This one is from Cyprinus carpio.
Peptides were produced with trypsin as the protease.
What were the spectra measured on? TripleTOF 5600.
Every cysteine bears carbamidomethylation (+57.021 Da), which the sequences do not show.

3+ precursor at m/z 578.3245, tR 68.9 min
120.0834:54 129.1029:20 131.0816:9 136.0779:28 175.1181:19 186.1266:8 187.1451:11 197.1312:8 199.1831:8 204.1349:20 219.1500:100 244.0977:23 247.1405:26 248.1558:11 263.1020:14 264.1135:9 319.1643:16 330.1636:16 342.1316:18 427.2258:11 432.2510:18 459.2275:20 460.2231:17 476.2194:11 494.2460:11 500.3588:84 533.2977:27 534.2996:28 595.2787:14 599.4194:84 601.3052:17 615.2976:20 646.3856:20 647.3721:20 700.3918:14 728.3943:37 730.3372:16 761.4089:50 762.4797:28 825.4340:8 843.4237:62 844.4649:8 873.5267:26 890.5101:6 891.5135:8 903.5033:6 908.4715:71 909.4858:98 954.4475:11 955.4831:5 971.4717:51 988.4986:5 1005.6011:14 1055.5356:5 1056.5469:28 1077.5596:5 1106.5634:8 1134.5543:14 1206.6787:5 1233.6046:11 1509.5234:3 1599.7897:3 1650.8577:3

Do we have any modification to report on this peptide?
No modifications to list.

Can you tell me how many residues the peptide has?
It contains 14 residues.

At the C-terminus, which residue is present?
Arginine (R)

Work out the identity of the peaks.
136.08,imm(Y)
175.12,y1
330.16,TID internal
500.36,y4
599.42,y5
615.30,b5
700.39,a6
728.39,b6
762.48,y6
843.42,b7
873.53,y7-NH3
954.45,b8-NH3
971.47,b8
1134.55,b9
1233.60,b10

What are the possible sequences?
LDRETIDQYVLLVR (99%)

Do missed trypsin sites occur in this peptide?
Yes; the enzyme missed 1, after R3.

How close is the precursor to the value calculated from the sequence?
Theoretical m/z 578.3246; mass error -0.2 ppm.